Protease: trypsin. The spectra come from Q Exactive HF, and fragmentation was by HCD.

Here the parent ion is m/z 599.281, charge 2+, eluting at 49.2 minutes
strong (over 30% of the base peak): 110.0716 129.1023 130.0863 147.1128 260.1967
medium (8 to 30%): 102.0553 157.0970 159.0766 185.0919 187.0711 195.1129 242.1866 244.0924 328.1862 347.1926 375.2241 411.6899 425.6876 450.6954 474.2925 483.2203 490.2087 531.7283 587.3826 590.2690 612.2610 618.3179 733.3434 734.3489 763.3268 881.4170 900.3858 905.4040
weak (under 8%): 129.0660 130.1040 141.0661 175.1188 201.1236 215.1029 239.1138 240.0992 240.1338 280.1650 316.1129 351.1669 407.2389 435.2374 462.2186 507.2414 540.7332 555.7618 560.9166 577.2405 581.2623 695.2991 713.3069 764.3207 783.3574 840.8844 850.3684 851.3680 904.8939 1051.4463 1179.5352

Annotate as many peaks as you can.
y1 (147.1128) | y3 (347.1926) | y4 (462.2186) | y5 (577.2405) | y6 (763.3268) | y7 (900.3858) | y7++ (450.6954) | y8++ (507.2414) | y9++ (555.7618) | b2 (185.0919) | b4 (435.2374) | b7 (851.3680) | b9 (1051.4463) | y1-H2O (129.1023) | y1-NH3 (130.0863) | b3-H2O (280.1650) | a2 (157.0970) | a4 (407.2389) | precursor-H2O++ (590.2690) | internal DAE (316.1129) | immonium E (102.0553) | immonium H (110.0716) | y1-H2O isotope (130.1040)

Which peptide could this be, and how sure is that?
SPLHWDDAEK
How sure: near certain

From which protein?
Protein LUTEIN DEFICIENT 5, chloroplastic (CYP97A3, Q93VK5), residues 475 to 484 (not unique: other genes encoding it, 1).

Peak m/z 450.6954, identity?
That peak, m/z 450.6954, is y7++: the last 7 residues (HWDDAEK), charge 2+.

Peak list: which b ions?
b2, b4, b7 and b9.

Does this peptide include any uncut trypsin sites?
No site was missed.